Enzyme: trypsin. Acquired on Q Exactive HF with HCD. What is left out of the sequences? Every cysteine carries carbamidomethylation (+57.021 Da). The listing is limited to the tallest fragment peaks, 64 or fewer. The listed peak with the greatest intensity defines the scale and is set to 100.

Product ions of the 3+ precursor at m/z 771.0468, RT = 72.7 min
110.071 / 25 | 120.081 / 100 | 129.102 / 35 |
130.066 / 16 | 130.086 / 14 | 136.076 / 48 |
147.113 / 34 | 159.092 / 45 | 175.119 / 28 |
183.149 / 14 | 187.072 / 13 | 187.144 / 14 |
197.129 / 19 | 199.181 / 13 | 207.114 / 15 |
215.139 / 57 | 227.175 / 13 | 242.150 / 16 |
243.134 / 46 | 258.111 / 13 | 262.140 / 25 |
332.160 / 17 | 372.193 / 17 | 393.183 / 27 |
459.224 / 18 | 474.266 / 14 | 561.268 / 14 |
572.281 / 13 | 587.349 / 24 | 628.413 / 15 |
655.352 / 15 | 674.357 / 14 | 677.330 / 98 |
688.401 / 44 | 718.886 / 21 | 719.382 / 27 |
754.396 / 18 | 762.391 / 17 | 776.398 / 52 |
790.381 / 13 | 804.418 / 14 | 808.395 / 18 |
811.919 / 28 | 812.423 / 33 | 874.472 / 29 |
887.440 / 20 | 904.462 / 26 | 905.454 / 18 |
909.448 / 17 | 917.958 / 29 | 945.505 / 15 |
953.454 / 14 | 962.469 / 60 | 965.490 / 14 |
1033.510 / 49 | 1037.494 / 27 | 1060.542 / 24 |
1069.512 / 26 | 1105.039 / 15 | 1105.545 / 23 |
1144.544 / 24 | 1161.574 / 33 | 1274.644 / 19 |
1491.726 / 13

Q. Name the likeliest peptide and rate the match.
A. ELFSPYATQIQEQVGNIMDK - high

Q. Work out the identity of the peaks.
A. 120.081 is imm F, 129.102 is y1-H2O+, 130.086 is y1-NH3+, 136.076 is imm Y, 147.113 is y1+, 215.139 is a2+, 242.150 is internal QI, 243.134 is b2+, 258.111 is internal QE, 262.140 is y2+, 332.160 is internal FSP, 372.193 is b3-H2O+, 393.183 is y3+, 459.224 is b4-H2O+, 561.268 is internal PYATQ, 572.281 is y10-H2O++, 674.357 is internal PYATQI, 677.330 is y6+, 776.398 is y7+, 790.381 is b7-H2O+, 808.395 is b7+, 887.440 is y8-NH3+, 904.462 is y8+, 909.448 is b8+, 917.958 is y16++, 1033.510 is y9+, 1037.494 is b9+, 1144.544 is y10-NH3+, 1161.574 is y10+, 1274.644 is y11+

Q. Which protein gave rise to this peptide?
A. Apolipoprotein E (apoeb, A0A2U9AX96), residues 250 to 269 (not unique: other genes encoding it, 1).

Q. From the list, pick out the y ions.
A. y1, y2, y3, y6, y7, y8, y9, y10, y11 and y16.

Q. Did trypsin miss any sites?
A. No missed cleavages.

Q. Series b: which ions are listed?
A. b2, b7, b8 and b9.